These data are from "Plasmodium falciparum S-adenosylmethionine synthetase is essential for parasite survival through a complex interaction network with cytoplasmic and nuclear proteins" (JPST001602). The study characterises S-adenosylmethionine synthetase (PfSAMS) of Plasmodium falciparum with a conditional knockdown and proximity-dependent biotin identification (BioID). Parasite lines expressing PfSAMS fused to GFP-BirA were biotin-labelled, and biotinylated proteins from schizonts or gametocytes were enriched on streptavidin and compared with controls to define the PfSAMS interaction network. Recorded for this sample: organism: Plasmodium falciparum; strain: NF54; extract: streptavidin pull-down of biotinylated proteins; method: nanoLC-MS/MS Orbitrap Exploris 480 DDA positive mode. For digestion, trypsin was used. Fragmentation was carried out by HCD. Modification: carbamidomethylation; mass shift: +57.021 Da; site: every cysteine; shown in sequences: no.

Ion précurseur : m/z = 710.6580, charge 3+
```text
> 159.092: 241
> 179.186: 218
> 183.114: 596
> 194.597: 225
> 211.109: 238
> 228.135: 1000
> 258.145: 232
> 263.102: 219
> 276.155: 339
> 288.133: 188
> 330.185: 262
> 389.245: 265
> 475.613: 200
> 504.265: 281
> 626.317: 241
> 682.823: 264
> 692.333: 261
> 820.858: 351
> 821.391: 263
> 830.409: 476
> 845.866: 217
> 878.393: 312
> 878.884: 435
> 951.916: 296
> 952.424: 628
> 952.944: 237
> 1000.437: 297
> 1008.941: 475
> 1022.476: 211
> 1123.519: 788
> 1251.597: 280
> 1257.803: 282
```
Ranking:
1. LNFDEEMKTSEQSSDIEK [0.99]
Modified residues: none
Elemental formula: C88H140N22O37S
Calculated monoisotopic mass: 2128.9470 Da
Mass error: +2.4 ppm
Share of listed intensity explained: 62%
Bonds covered: 10 of 17
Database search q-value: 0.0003
Observed mass: 2128.952 Da
Peptide ends: one end was not made by the enzyme
Matched peaks:
228.135 b2
1123.519 y10
952.424 y16++ isotope
1008.941 y17++
820.858 y14++
276.155 y2
878.393 y15++
1000.437 y17-NH3++
951.916 y16++
504.265 y4
1251.597 y11
389.245 y3
682.823 y12-H2O++
626.317 y11++
211.109 b2-NH3
258.145 y2-H2O
263.102 int. FD
1022.476 y9